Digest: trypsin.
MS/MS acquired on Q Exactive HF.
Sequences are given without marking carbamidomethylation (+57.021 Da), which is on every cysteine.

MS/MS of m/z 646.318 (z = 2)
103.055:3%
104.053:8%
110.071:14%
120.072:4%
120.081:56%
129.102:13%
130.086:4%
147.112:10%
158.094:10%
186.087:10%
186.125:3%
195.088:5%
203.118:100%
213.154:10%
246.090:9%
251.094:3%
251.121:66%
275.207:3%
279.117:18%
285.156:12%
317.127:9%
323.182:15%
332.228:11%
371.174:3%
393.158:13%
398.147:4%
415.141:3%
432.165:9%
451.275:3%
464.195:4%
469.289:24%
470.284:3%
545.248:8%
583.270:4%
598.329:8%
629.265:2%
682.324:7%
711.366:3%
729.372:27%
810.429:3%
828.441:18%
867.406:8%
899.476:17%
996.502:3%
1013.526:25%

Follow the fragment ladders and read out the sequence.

The precursor's neutral mass is 1290.621 Da, given m/z 646.318 and charge 2+.

y-ion series, C-terminus onward, starting at 19.018 (water plus a proton):
y1 147.112: +128.094 = K
y2 275.207: +128.095 = K
y3 332.228: +57.021 = G
y4 469.289: +137.061 = H
y5 598.329: +129.040 = E
y6 729.372: +131.043 = M
y7 828.441: +99.069 = V
y8 899.476: +71.035 = A
y9 1013.526: +114.050 = N
From the last y ion up to MH+: 278.10 = tentatively D + Y, or F + M, order unknown

b series read N-terminus first; origin at a proton (1.007):
b2 279.117: +278.110 = tentatively D + Y, or F + M, order unknown
b3 393.158: +114.041 = N
b4 464.195: +71.037 = A

The steps fix <278.110>NAVMEHGKK, where a mass stands for residues that they leave open.

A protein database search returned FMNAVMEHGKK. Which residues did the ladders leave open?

The gap of 278.110 is FM, calculated 278.109.
Total: 1290.621 Da calculated, 1290.621 Da from the precursor.

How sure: 0.99
Annotated peaks:
- 251.121: a2
- 120.081: F immonium
- 729.372: y6
- 1013.526: y9
- 469.289: y4
- 279.117: b2
- 828.441: y7
- 899.476: y8
- 323.182: internal HGK
- 110.071: H immonium
- 129.102: y1-H2O
- 393.158: b3
- 285.156: internal NAV
- 332.228: y3
- 147.112: y1
- 186.087: internal NA
- 158.094: internal NA-CO
- 246.090: internal MN
- 317.127: internal MNA
- 104.053: M immonium
- 598.329: y5
- 545.248: b5-H2O
- 195.088: internal HG
- 130.086: y1-NH3
- 464.195: b4
- 398.147: internal MEH
- 186.125: internal GK
- 996.502: y9-NH3
- 810.429: y7-H2O
- 275.207: y2
- 451.275: y4-H2O
- 711.366: y6-H2O